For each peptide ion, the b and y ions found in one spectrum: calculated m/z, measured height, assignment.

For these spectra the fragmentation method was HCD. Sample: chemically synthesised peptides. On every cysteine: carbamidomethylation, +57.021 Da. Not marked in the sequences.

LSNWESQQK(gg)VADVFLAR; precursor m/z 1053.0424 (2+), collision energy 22
[175.119, 42%](y(1)) [246.156, 40%](y(2)) [359.240, 41%](y(3)) [501.246, 18%](b(4)) [506.309, 79%](y(4)) [605.377, 62%](y(5)) [630.288, 42%](b(5)) [720.404, 52%](y(6)) [738.402, 26%](y(12)^2) [791.441, 100%](y(7))
[802.923, 22%](y(13)^2) [890.509, 81%](y(8)) [895.963, 93%](y(14)^2) [952.984, 92%](y(15)^2) [973.437, 30%](b(8)) [996.500, 67%](y(16)^2) [1132.647, 70%](y(9)) [1215.575, 41%](b(9)) [1260.706, 58%](y(10)) [1314.644, 66%](b(10))
[1388.765, 28%](y(11)) [1475.797, 97%](y(12)) [1500.708, 33%](b(12)) [1599.776, 29%](b(13)) [1604.839, 22%](y(13)) [1859.929, 19%](b(15))

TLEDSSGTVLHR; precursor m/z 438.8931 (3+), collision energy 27
[156.593, 2%](y(2)^2) [175.119, 30%](y(1)) [213.135, 3%](y(3)^2) [215.139, 69%](b(2)) [262.669, 6%](y(4)^2) [312.178, 47%](y(2)) [341.703, 13%](y(6)^2) [344.182, 3%](b(3)) [385.219, 20%](y(7)^2) [425.262, 73%](y(3))
[428.735, 41%](y(8)^2) [486.249, 43%](y(9)^2) [524.330, 38%](y(4)) [550.770, 100%](y(10)^2) [607.312, 14%](y(11)^2) [625.378, 20%](y(5)) [682.399, 43%](y(6)) [690.294, 1%](b(7)) [769.432, 26%](y(7)) [856.464, 23%](y(8))
[971.490, 8%](y(9))

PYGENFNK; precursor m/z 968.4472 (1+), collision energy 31
[261.123, 26%](b(2)) [261.156, 45%](y(2)) [318.145, 40%](b(3)) [408.224, 21%](y(3)) [447.187, 76%](b(4)) [522.267, 71%](y(4)) [561.230, 48%](b(5)) [651.310, 12%](y(5)) [708.331, 100%](y(6)) [822.342, 24%](b(7))
[871.394, 40%](y(7))

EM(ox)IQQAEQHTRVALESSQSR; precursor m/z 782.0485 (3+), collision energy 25
[277.085, 35%](b(2)) [390.169, 12%](b(3)) [564.274, 12%](y(5)) [566.807, 6%](y(10)^2) [617.331, 24%](y(11)^2) [684.820, 12%](b(11)^2) [685.860, 24%](y(12)^2) [693.316, 12%](y(6)) [749.890, 35%](y(13)^2) [769.873, 12%](b(13)^2)
[806.400, 18%](y(7)) [814.411, 35%](y(14)^2) [826.415, 6%](b(14)^2) [849.930, 94%](y(15)^2) [877.437, 12%](y(8)) [913.959, 100%](y(16)^2) [977.988, 88%](y(17)^2) [1034.530, 94%](y(18)^2)

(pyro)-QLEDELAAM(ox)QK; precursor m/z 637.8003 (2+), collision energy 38
[147.113, 30%](y(1)) [225.123, 70%](b(2)) [275.171, 36%](y(2)) [354.166, 48%](b(3)) [422.207, 71%](y(3)) [469.193, 74%](b(4)) [493.244, 76%](y(4)) [564.281, 100%](y(5)) [598.235, 21%](b(5)) [677.365, 43%](y(6))
[711.320, 4%](b(6)) [806.408, 9%](y(7)) [921.435, 8%](y(8))

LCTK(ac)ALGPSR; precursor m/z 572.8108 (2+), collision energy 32
[175.119, 5%](y(1)) [274.122, 25%](b(2)) [359.204, 14%](y(3)) [375.170, 3%](b(3)) [385.730, 4%](y(7)^2) [416.225, 63%](y(4)) [436.253, 6%](y(8)^2) [516.269, 17%](y(9)^2) [529.309, 37%](y(5)) [545.275, 3%](b(4))
[600.346, 57%](y(6)) [616.312, 6%](b(5)) [770.452, 37%](y(7)) [871.500, 100%](y(8)) [1031.530, 12%](y(9))

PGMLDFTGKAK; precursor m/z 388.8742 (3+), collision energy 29
[147.113, 46%](y(1)) [155.081, 40%](b(2)) [202.137, 4%](y(4)^2) [218.150, 30%](y(2)) [252.661, 14%](y(5)^2) [286.122, 49%](b(3)) [326.195, 7%](y(6)^2) [346.245, 10%](y(3)) [383.708, 4%](y(7)^2) [399.206, 23%](b(4))
[403.266, 100%](y(4)) [440.250, 12%](y(8)^2) [504.314, 81%](y(5)) [514.233, 99%](b(5)) [534.281, 20%](y(10)^2) [651.382, 22%](y(6)) [661.301, 5%](b(6)) [766.409, 25%](y(7)) [879.493, 13%](y(8))

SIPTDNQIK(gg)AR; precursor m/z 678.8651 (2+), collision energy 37
[175.119, 21%](y(1)) [201.123, 9%](b(2)) [246.156, 20%](y(2)) [488.294, 45%](y(3)) [530.281, 4%](y(8)^2) [578.807, 47%](y(9)^2) [601.378, 52%](y(4)) [729.437, 29%](y(5)) [843.480, 68%](y(6)) [958.506, 95%](y(7))
[1059.554, 100%](y(8)) [1156.607, 87%](y(9))

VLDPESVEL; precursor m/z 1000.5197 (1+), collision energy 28
[213.160, 4%](b(2)) [261.145, 5%](y(2)) [328.187, 14%](b(3)) [425.239, 6%](b(4)) [554.282, 17%](b(5)) [641.314, 54%](b(6)) [673.340, 100%](y(6)) [740.383, 70%](b(7)) [788.367, 14%](y(7)) [869.425, 41%](b(8))

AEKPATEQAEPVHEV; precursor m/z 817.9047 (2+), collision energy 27
[201.087, 5%](b(2)) [329.182, 6%](b(3)) [384.188, 34%](y(3)) [497.272, 6%](b(5)) [580.309, 43%](y(5)) [653.817, 27%](y(12)^2) [694.844, 37%](b(13)^2) [709.352, 7%](y(6)) [717.865, 58%](y(13)^2) [759.365, 45%](b(14)^2)
[780.389, 6%](y(7)) [855.421, 8%](b(8)) [908.447, 8%](y(8)) [926.458, 7%](b(9)) [1037.490, 8%](y(9)) [1055.500, 17%](b(10)) [1138.537, 7%](y(10)) [1209.575, 5%](y(11)) [1251.622, 18%](b(12)) [1306.627, 100%](y(12))

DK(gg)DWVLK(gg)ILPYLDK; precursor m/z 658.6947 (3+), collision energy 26
[147.113, 3%](y(1)) [262.140, 5%](y(2)) [318.174, 4%](y(5)^2) [358.172, 8%](b(2)) [374.716, 4%](y(6)^2) [375.224, 6%](y(3)) [473.199, 8%](b(3)) [552.327, 41%](y(8)^2) [557.288, 32%](b(7)^2) [608.869, 37%](y(9)^2)
[613.830, 25%](b(8)^2) [635.340, 100%](y(5)) [670.372, 24%](b(9)^2) [748.424, 45%](y(6)) [751.443, 6%](y(11)^2) [758.347, 26%](b(5)) [808.956, 6%](y(12)^2) [861.508, 51%](y(7)) [871.431, 27%](b(6)) [1103.646, 8%](y(8))
[1113.569, 8%](b(7)) [1216.730, 2%](y(9)) [1226.653, 5%](b(8))